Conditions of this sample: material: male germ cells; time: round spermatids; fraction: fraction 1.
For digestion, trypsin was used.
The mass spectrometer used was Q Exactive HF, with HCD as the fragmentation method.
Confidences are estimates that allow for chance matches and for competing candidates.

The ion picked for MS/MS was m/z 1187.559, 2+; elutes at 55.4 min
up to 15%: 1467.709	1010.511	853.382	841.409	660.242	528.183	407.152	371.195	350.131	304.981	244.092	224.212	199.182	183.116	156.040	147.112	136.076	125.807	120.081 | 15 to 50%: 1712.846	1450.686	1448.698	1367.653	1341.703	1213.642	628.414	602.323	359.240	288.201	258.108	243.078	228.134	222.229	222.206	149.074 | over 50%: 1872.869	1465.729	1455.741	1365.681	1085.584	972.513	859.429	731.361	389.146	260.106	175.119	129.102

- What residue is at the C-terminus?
  Arginine, written R.

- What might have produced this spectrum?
  1. MQELC(cam)EQNQQLLQENEAIR (secure)

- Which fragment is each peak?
  y7 at 859.429; y8 at 972.513; y1 at 175.119; b2 at 260.106; b3 at 389.146; y9 at 1085.584; y6 at 731.361; y12 at 1455.741; y15 at 1872.869; y10 at 1213.642; y3 at 359.240; y5 at 602.323; y11 at 1341.703; y14 at 1712.846; y2 at 288.201; internal QE at 258.108; b2-17 at 243.078; y7-18 at 841.409; internal EN at 244.092

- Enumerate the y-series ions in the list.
  y1, y2, y3, y5, y6, y7, y8, y9, y10, y11, y12, y14 and y15.